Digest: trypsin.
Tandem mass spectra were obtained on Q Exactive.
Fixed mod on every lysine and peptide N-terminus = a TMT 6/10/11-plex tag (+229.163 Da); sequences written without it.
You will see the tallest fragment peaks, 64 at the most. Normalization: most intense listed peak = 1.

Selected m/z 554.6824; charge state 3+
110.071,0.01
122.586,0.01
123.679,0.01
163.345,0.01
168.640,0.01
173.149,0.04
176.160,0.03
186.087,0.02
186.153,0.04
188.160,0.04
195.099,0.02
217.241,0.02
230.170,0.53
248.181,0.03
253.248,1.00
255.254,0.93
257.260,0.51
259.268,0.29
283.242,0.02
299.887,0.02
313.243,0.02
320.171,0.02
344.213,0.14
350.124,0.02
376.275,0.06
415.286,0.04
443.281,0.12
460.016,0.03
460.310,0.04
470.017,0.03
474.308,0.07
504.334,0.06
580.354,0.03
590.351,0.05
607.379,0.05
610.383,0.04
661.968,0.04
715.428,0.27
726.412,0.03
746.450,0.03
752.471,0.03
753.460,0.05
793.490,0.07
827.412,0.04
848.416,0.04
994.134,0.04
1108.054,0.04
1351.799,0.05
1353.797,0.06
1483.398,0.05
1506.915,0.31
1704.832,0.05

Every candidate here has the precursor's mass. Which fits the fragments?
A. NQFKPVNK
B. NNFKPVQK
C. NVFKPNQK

Answer: C, NVFKPNQK. Tally of matched b and y ions: 2 for A, 3 for B and 8 for C.

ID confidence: confident, 99%
Identified fragments: {"230.17": "intact tag", "344.21": "b1", "376.28": "y1", "415.29": "a2", "443.28": "b2", "474.31": "b4^2", "504.33": "y2", "590.35": "b3", "610.38": "y6^2", "715.43": "y4"}